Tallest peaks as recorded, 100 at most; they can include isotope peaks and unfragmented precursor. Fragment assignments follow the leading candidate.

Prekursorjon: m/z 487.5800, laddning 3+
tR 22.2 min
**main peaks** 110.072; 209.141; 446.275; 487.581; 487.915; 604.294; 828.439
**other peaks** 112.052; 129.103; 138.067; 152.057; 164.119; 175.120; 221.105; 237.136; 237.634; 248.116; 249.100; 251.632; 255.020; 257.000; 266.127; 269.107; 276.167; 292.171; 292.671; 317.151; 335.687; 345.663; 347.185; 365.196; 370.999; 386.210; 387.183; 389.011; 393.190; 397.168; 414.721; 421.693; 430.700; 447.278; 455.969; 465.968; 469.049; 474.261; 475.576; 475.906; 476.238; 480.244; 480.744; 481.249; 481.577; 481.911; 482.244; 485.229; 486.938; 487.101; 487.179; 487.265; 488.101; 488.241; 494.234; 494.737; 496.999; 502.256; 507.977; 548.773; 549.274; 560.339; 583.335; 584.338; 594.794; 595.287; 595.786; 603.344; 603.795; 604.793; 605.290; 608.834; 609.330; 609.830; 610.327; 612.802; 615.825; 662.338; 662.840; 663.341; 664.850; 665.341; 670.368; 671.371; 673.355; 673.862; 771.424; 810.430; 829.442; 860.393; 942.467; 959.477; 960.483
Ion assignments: 175.120 [y1 +R], 276.167 [y2 +T], 446.275 [y4 +GI], 583.335 [y5 +H], 292.171 [y5++], 670.368 [y6 +S], 335.687 [y6++], 386.210 [y7++ +T], 828.439 [y8 +G], 414.721 [y8++], 959.477 [y9 +M], 480.244 [y9++], 548.773 [y10++ +H], 612.802 [y11++ +Q], 662.338 [y12++ +V], 237.136 [b2 +HV], 365.196 [b3 +Q], 502.256 [b4 +H], 251.632 [b4++], 317.151 [b5++ +M], 345.663 [b6++ +G], 810.430 [y8-H2O], 603.795 [y11-H2O++], 604.294 [y11-NH3++], 347.185 [b3-H2O], 485.229 [b4-NH3], 387.183 [b7-H2O++], 860.393 [b8-H2O], 430.700 [b8-H2O++], 209.141 [a2], 474.261 [a4], 481.577 [precursor-H2O+++], 487.581 [precursor+++], 266.127 [internal-QH], 269.107 [internal-HM], 397.168 [internal-QHM], 110.072 [immonium H], 292.671 [y5++ M+1], 447.278 [y4 M+1], 480.744 [y9++ M+1], 481.249 [y9++ M+2], 481.911 [precursor-H2O+++ M+1], 482.244 [precursor-H2O+++ M+2], 487.915 [precursor+++ M+1], 549.274 [y10++ M+1], 584.338 [y5 M+1], 604.793 [y11-NH3++ M+1], 605.290 [y11-NH3++ M+2], 662.840 [y12++ M+1], 663.341 [y12++ M+2], 671.371 [y6 M+1], 829.442 [y8 M+1], 960.483 [y9 M+1]
Hits:
#1 HVQHMGTSHGITR, very high, 99%
Molecular formula: C60H97N23O18S | Error: +5.4 ppm | Protein: Coiled-coil domain-containing protein 6 (CCDC6, Q16204) | Position in protein: 399-411 | Measured neutral mass: 1459.718 Da

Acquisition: Sample from Homo sapiens. Fragmentation used: HCD.